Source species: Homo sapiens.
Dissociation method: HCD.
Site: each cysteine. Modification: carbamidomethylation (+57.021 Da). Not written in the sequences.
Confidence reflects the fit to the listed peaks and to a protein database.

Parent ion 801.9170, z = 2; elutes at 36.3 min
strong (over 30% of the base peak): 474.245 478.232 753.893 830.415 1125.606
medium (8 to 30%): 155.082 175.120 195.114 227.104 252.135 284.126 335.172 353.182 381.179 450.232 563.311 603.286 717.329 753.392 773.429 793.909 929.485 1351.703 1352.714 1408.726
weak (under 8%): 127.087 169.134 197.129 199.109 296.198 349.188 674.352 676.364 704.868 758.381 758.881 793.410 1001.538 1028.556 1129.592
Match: PPGPEPVVLNEGNQR, firm, 99%
Theoretical neutral mass: 1601.8162 Da | Precursor error: +2.0 ppm | Share of listed intensity explained: 91% | Source protein: Potassium voltage-gated channel subfamily A member 10 (KCNA10, Q16322) | Location: 73-87 | Precursor neutral mass: 1601.819 Da | Stretches of unproven order: G12-Q14
Assigned peaks:
- 127.087: internal PG-CO
- 155.082: internal PG
- 169.134: internal PV-CO
- 175.120: y1
- 195.114: b2
- 197.129: internal PV
- 199.109: internal PE-CO
- 227.104: internal PE
- 252.135: b3
- 284.126: internal GPE
- 296.198: internal PVV
- 349.188: b4
- 381.179: internal PGPE
- 474.245: y4
- 478.232: b5
- 563.311: y10++
- 603.286: y5
- 674.352: b7
- 704.868: y13++
- 717.329: y6
- 753.392: y14++
- 753.893: y14++ isotope
- 773.429: b8
- 793.410: p-NH3++
- 793.909: p-NH3++ isotope
- 830.415: y7
- 929.485: y8
- 1028.556: y9
- 1125.606: y10
- 1129.592: b11
- 1351.703: y12
- 1352.714: y12 isotope
- 1408.726: y13